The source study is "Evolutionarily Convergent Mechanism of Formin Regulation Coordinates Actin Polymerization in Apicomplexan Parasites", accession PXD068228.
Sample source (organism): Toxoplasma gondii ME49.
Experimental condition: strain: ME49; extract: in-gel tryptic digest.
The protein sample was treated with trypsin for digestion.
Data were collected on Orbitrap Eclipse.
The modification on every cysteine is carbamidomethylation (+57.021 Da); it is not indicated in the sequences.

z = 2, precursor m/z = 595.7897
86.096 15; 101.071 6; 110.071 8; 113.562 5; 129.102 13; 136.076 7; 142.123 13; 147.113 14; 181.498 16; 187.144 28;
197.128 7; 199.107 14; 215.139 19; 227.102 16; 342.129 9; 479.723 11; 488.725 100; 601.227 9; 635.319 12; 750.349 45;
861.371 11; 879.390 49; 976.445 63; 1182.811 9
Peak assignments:
- y1 +K, 147.113
- y5, 635.319
- y6 +D, 750.349
- y7 +E, 879.390
- y8 +P, 976.445
- y8^2, 488.725
- b2 +LT, 215.139
- y1-18, 129.102
- y7-18, 861.371
- y8-18^2, 479.723
- b2-18, 197.128
- a2, 187.144
- internal TP, 199.107
- internal PE, 227.102
- internal PED, 342.129
- internal PEDMQ, 601.227
- immonium L/I, 86.096
- immonium Q, 101.071
Suggested sequence: LTPEDMQTQK (confidence 0.99)
Precursor error: -0.0 ppm
Share of listed intensity explained: 88%
Bonds covered: 5 of 9
Protein match: Transmembrane protein (TGME49_206320, S8F2H8)
Protein positions: 60-69
Species: Toxoplasma gondii
Residues whose order the peaks leave open: L1-T2, M6-Q9